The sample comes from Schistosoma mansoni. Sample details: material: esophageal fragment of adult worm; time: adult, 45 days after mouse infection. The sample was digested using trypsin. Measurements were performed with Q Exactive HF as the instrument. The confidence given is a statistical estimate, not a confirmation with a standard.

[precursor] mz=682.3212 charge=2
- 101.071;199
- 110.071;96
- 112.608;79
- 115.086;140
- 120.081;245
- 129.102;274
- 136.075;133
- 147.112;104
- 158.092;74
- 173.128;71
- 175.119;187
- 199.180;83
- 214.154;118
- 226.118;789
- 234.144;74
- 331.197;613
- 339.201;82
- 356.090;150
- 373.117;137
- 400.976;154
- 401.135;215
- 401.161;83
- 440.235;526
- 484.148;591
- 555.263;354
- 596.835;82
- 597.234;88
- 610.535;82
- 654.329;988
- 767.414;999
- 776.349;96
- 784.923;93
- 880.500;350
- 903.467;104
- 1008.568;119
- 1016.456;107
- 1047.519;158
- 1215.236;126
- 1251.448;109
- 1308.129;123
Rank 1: C[+39.9949]DPQLIVDQHR [likely, 70%]
Peak labels:
101.07 → Imm-Q
110.07 → Imm-H
158.09 → y1-NH3
175.12 → y1
226.12 → internal PQ
339.20 → internal PQL
356.09 → b3
440.24 → y3
484.15 → b4
555.26 → y4
597.23 → b5
654.33 → y5
767.41 → y6
880.50 → y7